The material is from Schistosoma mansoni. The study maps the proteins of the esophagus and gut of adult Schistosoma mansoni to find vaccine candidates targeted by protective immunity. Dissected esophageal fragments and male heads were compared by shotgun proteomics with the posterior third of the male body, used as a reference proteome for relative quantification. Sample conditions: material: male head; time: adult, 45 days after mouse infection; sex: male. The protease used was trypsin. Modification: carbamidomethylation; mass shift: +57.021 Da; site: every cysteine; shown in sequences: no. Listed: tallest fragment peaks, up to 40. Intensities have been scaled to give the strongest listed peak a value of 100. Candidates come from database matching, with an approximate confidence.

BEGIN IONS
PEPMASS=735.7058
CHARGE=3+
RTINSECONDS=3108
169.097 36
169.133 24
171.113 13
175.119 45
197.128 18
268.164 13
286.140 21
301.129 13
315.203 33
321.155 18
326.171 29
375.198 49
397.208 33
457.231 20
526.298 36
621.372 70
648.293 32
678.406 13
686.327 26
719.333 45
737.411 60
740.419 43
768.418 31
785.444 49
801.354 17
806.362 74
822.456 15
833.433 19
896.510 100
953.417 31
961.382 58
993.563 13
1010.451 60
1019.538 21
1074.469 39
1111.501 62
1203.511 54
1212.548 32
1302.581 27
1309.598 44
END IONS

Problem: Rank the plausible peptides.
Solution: HYRPTIKPTTGFSASADAER
Certainty: secure, 99%

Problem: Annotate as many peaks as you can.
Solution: y1+ 175.119, y3+ 375.198, y6+ 648.293, y7+ 719.333, y8+ 806.362, y10+ 1010.451, y11+ 1111.501, y12+ 1212.548, y13+ 1309.598, b2+ 301.129, b3+ 457.231, b6+ 768.418, b7+ 896.510, b8+ 993.563, a6+ 740.419
Probable co-eluting peptide: APVEICDCPNPAK (2+), giving b2+ 169.097, b3+ 268.164, y3+ 315.203, b4+ 397.208, y5+ 526.298, y6+ 686.327, y7+ 801.354, y8+ 961.382, y9+ 1074.469, y10+ 1203.511, y11+ 1302.581